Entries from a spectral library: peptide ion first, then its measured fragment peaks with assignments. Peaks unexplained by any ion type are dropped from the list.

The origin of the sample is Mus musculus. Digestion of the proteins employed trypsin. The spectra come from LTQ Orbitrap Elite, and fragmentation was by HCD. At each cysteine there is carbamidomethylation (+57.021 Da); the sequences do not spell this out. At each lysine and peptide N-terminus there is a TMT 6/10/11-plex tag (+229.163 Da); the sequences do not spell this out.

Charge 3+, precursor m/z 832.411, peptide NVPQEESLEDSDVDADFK
(101.071 21) = imm(Q)
(102.055 81) = imm(E)
(120.081 51) = imm(F)
(173.128 139) = int SL-CO
(201.123 59) = int SL
(226.119 94) = int PQ
(230.170 417) = cleaved tag
(243.135 75) = int LE
(259.095 58) = int EE
(300.082 81) = int DSD-H2O
(318.095 66) = int DSD
(344.213 495) = b1
(355.159 112) = int PQE
(376.276 472) = y1
(415.283 305) = a2
(443.282 999) = b2
(523.345 499) = y2
(540.340 86) = b3
(638.373 179) = y3
(640.399 100) = a4
(668.397 340) = b4
(709.409 208) = y4
(797.438 217) = b5
(824.438 334) = y5
(898.489 56) = a6
(923.515 74) = y6
(926.483 178) = b6
(995.496 189) = b7-H2O
(1013.495 153) = b7
(1038.526 59) = y7
(1237.620 49) = b9-H2O
Confidence in the match: confident

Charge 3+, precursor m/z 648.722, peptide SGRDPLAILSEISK
(230.170 999) = cleaved tag
(323.178 123) = b4(2+)
(363.189 66) = b5-NH3(2+)
(376.276 562) = y1
(463.307 235) = y2
(463.766 146) = b7(2+)
(520.305 146) = b8(2+)
(576.389 77) = y3
(576.848 73) = b9(2+)
(620.372 86) = b10(2+)
(628.330 119) = b4-NH3
(687.415 61) = y4-H2O
(705.435 91) = y4
(792.464 156) = y5
(905.550 79) = y6
(909.495 74) = b7-NH3
(926.525 101) = b7
Confidence in the match: confident

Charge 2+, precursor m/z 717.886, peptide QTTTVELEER
(102.055 94) = imm(E)
(112.086 63) = imm(R-NH3)
(158.093 185) = y1-NH3
(175.119 886) = y1
(201.123 50) = int TV
(215.138 64) = int EL-CO
(230.170 761) = cleaved tag
(243.133 104) = int EL
(287.135 133) = y2-NH3
(304.161 999) = y2
(330.164 53) = int TVE
(330.233 382) = a1
(358.229 463) = b1
(431.212 57) = int TTVE
(431.280 72) = a2
(433.202 59) = y3
(459.276 189) = b2
(546.288 361) = y4
(560.326 160) = b3
(661.373 618) = b4
(675.330 101) = y5
(732.447 83) = a5
(742.428 158) = b5-H2O
(760.442 374) = b5
(774.401 95) = y6
(861.490 103) = a6
(875.442 99) = y7
(889.482 749) = b6
(976.487 159) = y8
(1002.568 209) = b7
(1077.544 323) = y9
(1131.600 89) = b8
Confidence in the match: confident